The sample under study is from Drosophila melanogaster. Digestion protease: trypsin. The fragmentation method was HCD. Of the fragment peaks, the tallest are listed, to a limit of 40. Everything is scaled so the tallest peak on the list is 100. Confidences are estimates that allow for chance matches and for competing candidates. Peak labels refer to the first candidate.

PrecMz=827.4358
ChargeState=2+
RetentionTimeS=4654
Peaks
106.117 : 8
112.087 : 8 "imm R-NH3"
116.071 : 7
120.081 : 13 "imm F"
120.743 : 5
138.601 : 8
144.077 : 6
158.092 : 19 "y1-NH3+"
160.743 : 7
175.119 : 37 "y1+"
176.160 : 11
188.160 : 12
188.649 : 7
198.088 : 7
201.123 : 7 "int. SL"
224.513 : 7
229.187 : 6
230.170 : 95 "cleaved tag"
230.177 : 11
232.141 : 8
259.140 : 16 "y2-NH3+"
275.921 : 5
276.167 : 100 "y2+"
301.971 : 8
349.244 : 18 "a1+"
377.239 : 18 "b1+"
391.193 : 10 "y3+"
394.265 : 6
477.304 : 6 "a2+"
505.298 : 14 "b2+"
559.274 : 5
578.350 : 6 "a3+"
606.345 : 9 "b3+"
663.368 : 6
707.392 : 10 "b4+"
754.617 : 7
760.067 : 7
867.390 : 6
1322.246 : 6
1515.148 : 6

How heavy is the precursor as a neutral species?
Applying (m/z − 1.00728) × 2 yields 1652.857 Da.

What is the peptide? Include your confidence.
[TMT6plex]-FQTTLQSLDDTR [almost certain, 99%]